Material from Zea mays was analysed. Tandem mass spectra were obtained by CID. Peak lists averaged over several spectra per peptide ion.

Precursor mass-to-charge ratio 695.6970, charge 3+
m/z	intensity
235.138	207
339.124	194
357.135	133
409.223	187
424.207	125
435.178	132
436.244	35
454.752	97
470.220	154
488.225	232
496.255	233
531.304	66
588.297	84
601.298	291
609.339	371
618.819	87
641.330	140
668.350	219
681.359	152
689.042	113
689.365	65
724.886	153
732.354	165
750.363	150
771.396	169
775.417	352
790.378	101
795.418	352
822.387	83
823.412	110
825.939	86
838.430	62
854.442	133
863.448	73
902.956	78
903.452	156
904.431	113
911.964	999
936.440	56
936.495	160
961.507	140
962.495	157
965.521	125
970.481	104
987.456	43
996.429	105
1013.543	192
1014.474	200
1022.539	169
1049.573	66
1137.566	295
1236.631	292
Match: YVN(+0.98)GTTLVVDGGLWLSHPR
Confidence in the match: very high
Other contenders: nothing close
Modified residues: deamidation on N3 | Elemental formula: C95H145N25O28 | Cleavages seen: 16 of 18
Annotated peaks:
409.223: y_3
496.255: y_4
609.339: y_5
795.418: y_6
454.752: y_7²⁺
965.521: y_8
1022.539: y_9
1137.566: y_10
1236.631: y_11
618.819: y_11²⁺
668.350: y_12²⁺
724.886: y_13²⁺
775.417: y_14²⁺
825.939: y_15²⁺
854.442: y_16²⁺
911.964: y_17²⁺
961.507: y_18²⁺
641.330: y_18³⁺
435.178: b_4
750.363: b_7
902.956: y_17-H2O²⁺
903.452: y_17-NH3²⁺
732.354: b_7-H2O
235.138: a_2